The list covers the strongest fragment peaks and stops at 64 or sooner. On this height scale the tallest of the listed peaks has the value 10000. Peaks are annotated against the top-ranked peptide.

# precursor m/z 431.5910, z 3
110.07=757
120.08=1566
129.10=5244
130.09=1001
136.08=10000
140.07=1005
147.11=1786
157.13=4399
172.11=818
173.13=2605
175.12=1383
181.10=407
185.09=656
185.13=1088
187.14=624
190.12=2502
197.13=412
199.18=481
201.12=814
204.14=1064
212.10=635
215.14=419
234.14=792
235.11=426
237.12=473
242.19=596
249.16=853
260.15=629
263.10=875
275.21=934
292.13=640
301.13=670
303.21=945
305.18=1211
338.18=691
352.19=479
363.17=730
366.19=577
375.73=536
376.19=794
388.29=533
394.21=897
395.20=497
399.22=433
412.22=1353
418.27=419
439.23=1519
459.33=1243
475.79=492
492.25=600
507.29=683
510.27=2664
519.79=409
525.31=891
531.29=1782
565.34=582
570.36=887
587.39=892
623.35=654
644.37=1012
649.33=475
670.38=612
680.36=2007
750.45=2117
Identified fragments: 129.10 -> y_1-H2O; 130.09 -> y_1-NH3; 136.08 -> immonium Y; 147.11 -> y_1; 212.10 -> b_2-H2O; 275.21 -> y_2; 363.17 -> int. YQA; 375.73 -> y_6^2; 388.29 -> y_3; 412.22 -> b_4-H2O; 459.33 -> y_4; 475.79 -> y_8^2; 525.31 -> b_5-H2O; 570.36 -> y_5-NH3; 587.39 -> y_5; 750.45 -> y_6
Rank 1: QTLSIYQALKK
Estimated confidence: 0.99
Monoisotopic mass: 1291.7500 Da
Error: +0.9 ppm
Intensity explained: 38%
Source protein: Plectin (PLEC, Q15149)
Measured neutral mass: 1291.751 Da

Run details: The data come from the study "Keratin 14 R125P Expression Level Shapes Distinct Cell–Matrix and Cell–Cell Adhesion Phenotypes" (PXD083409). The sample is from Homo sapiens. Experimental condition: material: integrin adhesion complexes from keratinocytes; time: 72 h culture; extract: DTBP-crosslinked integrin adhesion complex isolation, in-gel trypsin digestion. Protein digestion was performed with trypsin. Spectra from Q Exactive HF.